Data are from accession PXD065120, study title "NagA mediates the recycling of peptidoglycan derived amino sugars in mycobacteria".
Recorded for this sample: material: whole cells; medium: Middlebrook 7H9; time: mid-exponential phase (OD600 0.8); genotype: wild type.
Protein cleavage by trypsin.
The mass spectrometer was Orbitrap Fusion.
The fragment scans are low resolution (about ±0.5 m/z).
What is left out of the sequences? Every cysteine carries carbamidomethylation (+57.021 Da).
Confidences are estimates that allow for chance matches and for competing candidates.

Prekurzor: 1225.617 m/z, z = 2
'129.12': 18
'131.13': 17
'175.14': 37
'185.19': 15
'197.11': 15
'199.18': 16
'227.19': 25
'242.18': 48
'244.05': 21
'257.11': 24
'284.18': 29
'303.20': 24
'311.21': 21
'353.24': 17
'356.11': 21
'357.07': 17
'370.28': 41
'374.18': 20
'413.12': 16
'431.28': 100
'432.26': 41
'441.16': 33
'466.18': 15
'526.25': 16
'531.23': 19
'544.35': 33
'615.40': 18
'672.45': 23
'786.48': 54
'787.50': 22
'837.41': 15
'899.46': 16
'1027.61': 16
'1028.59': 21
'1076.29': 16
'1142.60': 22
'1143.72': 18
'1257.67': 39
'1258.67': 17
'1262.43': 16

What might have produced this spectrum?
LQQAGPEIENLDDQINQLGAQR, probability 99%

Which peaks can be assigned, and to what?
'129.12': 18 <?>
'131.13': 17 <?>
'175.14': 37 <y_1>
'185.19': 15 <?>
'197.11': 15 <?>
'199.18': 16 <?>
'227.19': 25 <?>
'242.18': 48 <b_2>
'244.05': 21 <?>
'257.11': 24 <?>
'284.18': 29 <?>
'303.20': 24 <y_2>
'311.21': 21 <?>
'353.24': 17 <b_3-NH3>
'356.11': 21 <?>
'357.07': 17 <?>
'370.28': 41 <b_3>
'374.18': 20 <y_3>
'413.12': 16 <?>
'431.28': 100 <y_4>
'432.26': 41 <?>
'441.16': 33 <b_4>
'466.18': 15 <?>
'526.25': 16 <y_5-H2O>
'531.23': 19 <?>
'544.35': 33 <y_5>
'615.40': 18 <?>
'672.45': 23 <y_6>
'786.48': 54 <y_7>
'787.50': 22 <y_7 M+1>
'837.41': 15 <b_8>
'899.46': 16 <y_8>
'1027.61': 16 <y_9>
'1028.59': 21 <?>
'1076.29': 16 <?>
'1142.60': 22 <y_10>
'1143.72': 18 <y_10 M+1>
'1257.67': 39 <y_11>
'1258.67': 17 <y_11 M+1>
'1262.43': 16 <?>

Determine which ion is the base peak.
Assignment for m/z 431.28: y_4, i.e. the last 4 residues (GAQR), charge 1+.

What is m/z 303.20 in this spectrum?
mz=303.20; ion=y_2; description=the last 2 residues (QR), charge 1+